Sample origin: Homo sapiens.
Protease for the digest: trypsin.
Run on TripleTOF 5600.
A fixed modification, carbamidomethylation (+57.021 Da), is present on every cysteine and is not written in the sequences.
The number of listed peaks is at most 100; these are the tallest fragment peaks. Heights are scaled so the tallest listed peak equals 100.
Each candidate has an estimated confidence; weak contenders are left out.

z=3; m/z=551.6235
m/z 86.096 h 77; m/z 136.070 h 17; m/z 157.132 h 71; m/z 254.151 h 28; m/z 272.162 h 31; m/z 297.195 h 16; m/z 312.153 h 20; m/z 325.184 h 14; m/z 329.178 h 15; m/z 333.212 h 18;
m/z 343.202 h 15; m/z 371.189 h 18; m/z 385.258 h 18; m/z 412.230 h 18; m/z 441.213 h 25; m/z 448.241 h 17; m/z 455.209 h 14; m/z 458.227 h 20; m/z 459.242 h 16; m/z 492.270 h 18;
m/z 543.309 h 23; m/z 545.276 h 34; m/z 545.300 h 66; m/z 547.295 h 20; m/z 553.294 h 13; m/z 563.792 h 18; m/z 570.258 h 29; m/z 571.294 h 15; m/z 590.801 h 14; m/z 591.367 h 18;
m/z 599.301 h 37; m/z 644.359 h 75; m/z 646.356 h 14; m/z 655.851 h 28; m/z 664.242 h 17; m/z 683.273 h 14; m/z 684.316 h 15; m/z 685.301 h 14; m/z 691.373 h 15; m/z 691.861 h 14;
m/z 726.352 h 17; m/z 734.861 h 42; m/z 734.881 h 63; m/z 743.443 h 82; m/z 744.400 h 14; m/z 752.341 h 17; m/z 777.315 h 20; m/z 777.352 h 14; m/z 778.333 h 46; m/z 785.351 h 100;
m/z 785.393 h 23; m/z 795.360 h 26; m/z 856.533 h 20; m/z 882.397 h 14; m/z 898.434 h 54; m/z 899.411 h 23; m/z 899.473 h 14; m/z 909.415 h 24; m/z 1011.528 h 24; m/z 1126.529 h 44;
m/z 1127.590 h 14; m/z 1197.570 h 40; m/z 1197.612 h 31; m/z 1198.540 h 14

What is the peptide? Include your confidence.
ALSAIADLLTNEHER (prob. 0.99)

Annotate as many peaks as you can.
y_6+ (785.351) | Imm-L/I (86.096) | a_2+ (157.132) | y_13++ (734.881) | y_7+ (898.434) | y_9+ (1126.529) | y_10+ (1197.570) | y_10++ (599.301) | b_3+ (272.162) | y_4+ (570.258) | b_3-H2O+ (254.151) | y_11++ (655.851) | y_3+ (441.213) | y_8+ (1011.528) | int LTNE (458.227) | y_9++ (563.792) | y_13-NH3++ (726.352) | y_5+ (684.316) | y_12++ (691.373) | b_4+ (343.202) | b_4-H2O+ (325.184)

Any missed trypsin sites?
No site was missed.